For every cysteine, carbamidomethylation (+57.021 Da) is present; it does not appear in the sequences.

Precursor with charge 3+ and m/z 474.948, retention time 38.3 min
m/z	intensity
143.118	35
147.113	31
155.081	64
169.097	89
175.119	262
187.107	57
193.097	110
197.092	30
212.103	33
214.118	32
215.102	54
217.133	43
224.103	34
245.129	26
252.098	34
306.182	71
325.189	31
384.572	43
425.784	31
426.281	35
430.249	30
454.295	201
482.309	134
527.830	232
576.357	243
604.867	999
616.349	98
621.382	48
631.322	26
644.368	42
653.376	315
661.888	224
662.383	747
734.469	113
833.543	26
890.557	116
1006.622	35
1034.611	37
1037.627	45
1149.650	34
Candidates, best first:
1. VN(deam)GPFGVIRPPLR 98%
Calculated mass: 1421.8143 Da; Bond coverage: 8 of 12; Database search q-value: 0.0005; From protein: 12S seed storage protein CRB (CRB, P15456); Position in protein: 244-256; Organism: Arabidopsis thaliana; Residues the ladder does not order: V7-R9, P10-L12
Marked peaks:
175.12  y1
482.31  y4
425.78  y7++
454.30  y8++
527.83  y9++
576.36  y10++
384.57  y10+++
604.87  y11++
662.38  y12++
215.10  b2
621.38  y5-NH3
734.47  y6-NH3
833.54  y7-NH3
890.56  y8-NH3
1037.63  y9-NH3
197.09  b2-H2O
616.35  b12-NH3++
187.11  a2
155.08  int(GP)
217.13  int(PF-CO)
245.13  int(PF)
426.28  int(GVIR)

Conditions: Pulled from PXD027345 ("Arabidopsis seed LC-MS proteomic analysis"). Sample origin: Arabidopsis thaliana. Proteins were cut into peptides with trypsin. How were the spectra acquired? On Q Exactive HF, using HCD.